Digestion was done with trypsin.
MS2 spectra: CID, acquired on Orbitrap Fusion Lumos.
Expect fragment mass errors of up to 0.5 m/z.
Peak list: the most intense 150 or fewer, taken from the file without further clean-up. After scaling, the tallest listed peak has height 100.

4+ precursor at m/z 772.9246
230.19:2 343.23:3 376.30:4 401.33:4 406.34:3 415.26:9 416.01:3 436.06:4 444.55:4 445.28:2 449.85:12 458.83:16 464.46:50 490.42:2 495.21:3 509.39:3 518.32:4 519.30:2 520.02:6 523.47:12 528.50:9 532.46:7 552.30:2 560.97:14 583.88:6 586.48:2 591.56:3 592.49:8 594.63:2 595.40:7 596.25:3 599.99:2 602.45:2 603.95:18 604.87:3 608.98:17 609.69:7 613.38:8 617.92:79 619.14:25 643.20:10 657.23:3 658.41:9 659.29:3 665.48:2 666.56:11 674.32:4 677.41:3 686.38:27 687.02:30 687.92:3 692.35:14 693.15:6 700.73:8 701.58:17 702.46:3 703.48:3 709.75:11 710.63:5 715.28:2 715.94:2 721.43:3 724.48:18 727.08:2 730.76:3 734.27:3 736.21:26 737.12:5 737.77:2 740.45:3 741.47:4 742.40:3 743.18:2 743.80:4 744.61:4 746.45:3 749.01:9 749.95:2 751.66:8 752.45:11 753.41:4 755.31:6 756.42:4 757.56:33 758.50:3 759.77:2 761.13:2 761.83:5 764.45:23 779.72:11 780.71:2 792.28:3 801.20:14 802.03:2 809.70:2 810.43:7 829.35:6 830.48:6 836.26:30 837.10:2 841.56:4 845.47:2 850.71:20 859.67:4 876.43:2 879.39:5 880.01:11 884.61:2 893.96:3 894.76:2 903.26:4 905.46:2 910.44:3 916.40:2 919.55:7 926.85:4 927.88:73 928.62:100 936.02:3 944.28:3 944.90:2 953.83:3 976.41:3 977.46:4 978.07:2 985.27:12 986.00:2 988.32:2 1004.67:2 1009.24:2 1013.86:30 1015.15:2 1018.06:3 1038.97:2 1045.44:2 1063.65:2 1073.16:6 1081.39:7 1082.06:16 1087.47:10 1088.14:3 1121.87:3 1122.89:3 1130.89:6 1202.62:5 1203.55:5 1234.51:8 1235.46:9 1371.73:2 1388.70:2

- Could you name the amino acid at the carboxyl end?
  K (lysine).

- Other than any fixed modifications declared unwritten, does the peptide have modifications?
  Yes. To be listed: a TMT 6/10/11-plex tag on the N-terminus, a TMT 6/10/11-plex tag on K21 and a TMT 6/10/11-plex tag on K22.

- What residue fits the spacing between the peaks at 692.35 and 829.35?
  The separation is 137.00, consistent with histidine (H) at residue mass 137.06.

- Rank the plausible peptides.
  [TMT6plex]-METTHSFGNPSISVSTQQPPK[TMT6plex]K[TMT6plex]
P(correct): 99%

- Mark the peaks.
  617.92 = b9²⁺; 927.88 = y4 or y13²⁺; 464.46 = y4²⁺; 757.56 = b12-H2O²⁺; 836.26 = y11²⁺; 1013.86 = y15²⁺; 686.38 = y8²⁺; 736.21 = y9²⁺; 850.71 = b14-H2O²⁺; 458.83 = b6²⁺; 692.35 = b4; 560.97 = b8²⁺; 985.27 = y14²⁺; 709.75 = b11²⁺; 779.72 = y10²⁺; 666.56 = b10²⁺; 880.01 = y12²⁺; 643.20 = y7²⁺; 1087.47 = y16²⁺; 528.50 = y5²⁺; 415.26 = b5²⁺; 1234.51 = b9; 829.35 = b5; 376.30 = y1; 916.40 = b6

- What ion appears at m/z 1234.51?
  The identity of the m/z 1234.51 peak is b9: the first 9 residues (METTHSFGN), charge 1+.

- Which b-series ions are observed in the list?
  b4, b5, b6, b8, b9, b10 and b11.

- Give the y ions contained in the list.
  y1, y4, y5, y7, y8, y9, y10, y11, y12, y14, y15 and y16.